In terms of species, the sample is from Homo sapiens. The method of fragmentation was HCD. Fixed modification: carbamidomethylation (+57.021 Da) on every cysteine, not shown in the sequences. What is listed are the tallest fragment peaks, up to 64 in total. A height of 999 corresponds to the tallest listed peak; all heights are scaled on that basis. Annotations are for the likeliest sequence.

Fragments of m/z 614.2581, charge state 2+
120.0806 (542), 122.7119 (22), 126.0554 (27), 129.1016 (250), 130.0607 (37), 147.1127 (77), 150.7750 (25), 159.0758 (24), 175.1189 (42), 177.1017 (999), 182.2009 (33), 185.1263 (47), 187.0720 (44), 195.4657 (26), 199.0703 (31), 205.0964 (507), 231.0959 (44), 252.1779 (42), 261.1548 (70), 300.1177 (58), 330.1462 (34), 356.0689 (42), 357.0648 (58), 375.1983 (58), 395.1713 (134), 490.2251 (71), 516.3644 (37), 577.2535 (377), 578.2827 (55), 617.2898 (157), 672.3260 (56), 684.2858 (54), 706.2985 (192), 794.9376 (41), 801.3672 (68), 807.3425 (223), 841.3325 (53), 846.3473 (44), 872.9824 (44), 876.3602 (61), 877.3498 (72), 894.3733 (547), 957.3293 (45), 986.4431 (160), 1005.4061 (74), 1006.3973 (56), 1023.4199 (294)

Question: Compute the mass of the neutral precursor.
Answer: M = (m/z − 1.00728) × 2 = 1226.502 Da.

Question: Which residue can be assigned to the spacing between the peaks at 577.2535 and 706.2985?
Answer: The distance between the peaks is 129.0450, which fits the residue mass of glutamate (E), 129.0426.

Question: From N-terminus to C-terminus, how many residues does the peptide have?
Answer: It contains 11 residues.

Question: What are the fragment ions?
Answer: 147.1127: y1, 261.1548: y2, 375.1983: y3, 490.2251: y4, 577.2535: y5, 706.2985: y6, 807.3425: y7, 894.3733: y8, 1023.4199: y9, 205.0964: b2, 129.1016: y1-18, 395.1713: y7-18(2+), 876.3602: y8-18, 877.3498: y8-17, 1005.4061: y9-18, 1006.3973: y9-17, 177.1017: a2, 231.0959: TE internal, 120.0806: immonium F

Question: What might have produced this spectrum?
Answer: GFESTESDNNK, probability 99%

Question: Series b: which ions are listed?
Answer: b2.

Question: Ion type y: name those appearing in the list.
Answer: y1, y2, y3, y4, y5, y6, y7, y8 and y9.